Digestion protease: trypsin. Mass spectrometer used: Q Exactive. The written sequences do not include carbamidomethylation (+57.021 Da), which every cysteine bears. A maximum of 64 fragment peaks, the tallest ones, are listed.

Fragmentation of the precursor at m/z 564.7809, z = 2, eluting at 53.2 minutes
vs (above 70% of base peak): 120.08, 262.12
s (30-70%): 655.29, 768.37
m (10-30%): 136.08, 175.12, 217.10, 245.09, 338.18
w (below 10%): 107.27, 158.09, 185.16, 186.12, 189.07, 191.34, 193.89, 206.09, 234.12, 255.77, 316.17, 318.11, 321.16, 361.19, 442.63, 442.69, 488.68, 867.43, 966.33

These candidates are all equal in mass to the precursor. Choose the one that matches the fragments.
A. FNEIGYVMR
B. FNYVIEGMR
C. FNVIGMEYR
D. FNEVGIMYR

Answer: C, FNVIGMEYR.

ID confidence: 99%
Assignments: y(1) 175.12; y(2) 338.18; y(5) 655.29; y(6) 768.37; b(2) 262.12; b(3) 361.19; y(1)-NH3 158.09; y(2)-NH3 321.16; b(2)-NH3 245.09; a(2) 234.12; GM internal 189.07; GME internal 318.11; imm F 120.08; imm Y 136.08